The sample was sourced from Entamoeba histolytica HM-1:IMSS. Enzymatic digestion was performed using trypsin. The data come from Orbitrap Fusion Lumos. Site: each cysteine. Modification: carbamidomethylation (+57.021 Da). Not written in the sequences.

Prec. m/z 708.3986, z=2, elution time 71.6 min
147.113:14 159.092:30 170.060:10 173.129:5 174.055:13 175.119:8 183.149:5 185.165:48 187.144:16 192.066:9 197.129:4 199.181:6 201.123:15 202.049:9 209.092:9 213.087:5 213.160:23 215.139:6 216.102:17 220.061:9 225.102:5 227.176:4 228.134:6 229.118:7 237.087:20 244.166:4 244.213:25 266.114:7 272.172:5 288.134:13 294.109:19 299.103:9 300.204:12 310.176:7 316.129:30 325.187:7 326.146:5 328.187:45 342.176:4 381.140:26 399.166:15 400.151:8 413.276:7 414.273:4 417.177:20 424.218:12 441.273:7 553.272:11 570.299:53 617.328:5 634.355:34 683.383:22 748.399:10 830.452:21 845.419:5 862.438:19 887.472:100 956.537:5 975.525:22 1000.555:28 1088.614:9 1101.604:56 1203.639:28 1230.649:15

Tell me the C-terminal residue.
K = lysine.

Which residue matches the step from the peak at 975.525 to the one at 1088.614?
Peak-to-peak difference 113.089; matches leucine or isoleucine (L/I), residue mass 113.084.

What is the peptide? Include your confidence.
IVDILNNPLNYK
ID confidence: 0.99

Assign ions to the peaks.
147.113: y1, 185.165: a2, 213.160: b2, 310.176: y2, 325.187: internal NPL, 326.146: internal NNP, 328.187: b3, 342.176: internal LNN, 413.276: a4, 424.218: y3, 441.273: b4, 617.328: y5-NH3, 634.355: y5, 748.399: y6, 845.419: y7-NH3, 862.438: y7, 975.525: y8, 1088.614: y9, 1203.639: y10
Further peaks fit a co-eluting peptide: WETIGFLPNSPR (2+, m/z 708.87): 175.119: y1, 272.172: y2, 316.129: b2, 417.177: b3, 570.299: y5, 683.383: y6, 830.452: y7, 887.472: y8, 1000.555: y9, 1101.604: y10, 1230.649: y11